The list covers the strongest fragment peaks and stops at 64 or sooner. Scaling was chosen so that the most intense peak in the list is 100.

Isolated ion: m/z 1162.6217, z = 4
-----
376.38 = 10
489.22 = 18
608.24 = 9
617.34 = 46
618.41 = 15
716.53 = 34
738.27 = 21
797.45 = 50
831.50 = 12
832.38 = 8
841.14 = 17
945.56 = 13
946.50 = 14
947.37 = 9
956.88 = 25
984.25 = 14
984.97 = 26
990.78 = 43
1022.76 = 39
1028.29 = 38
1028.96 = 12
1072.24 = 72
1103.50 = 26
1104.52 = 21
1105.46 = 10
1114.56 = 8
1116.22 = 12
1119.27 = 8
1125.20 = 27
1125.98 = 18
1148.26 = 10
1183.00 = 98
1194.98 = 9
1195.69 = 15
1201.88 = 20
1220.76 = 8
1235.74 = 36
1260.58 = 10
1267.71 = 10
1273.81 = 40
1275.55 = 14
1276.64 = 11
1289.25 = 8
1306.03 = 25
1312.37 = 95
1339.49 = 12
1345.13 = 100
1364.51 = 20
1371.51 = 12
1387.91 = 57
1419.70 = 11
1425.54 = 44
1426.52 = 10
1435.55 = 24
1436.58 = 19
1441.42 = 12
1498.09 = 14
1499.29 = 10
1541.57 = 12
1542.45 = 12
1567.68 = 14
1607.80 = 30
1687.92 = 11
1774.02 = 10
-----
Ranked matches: none found
Measured neutral mass: 4646.458 Da

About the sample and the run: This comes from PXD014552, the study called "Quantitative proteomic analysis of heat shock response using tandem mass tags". The biological source of the sample is Saccharomyces cerevisiae. Sample conditions: run type: fraction series; method: TMT 2-plex, multinotch SPS-MS3, Orbitrap Fusion; fraction: super-fraction 9. Fragment m/z values are accurate only to about 0.5.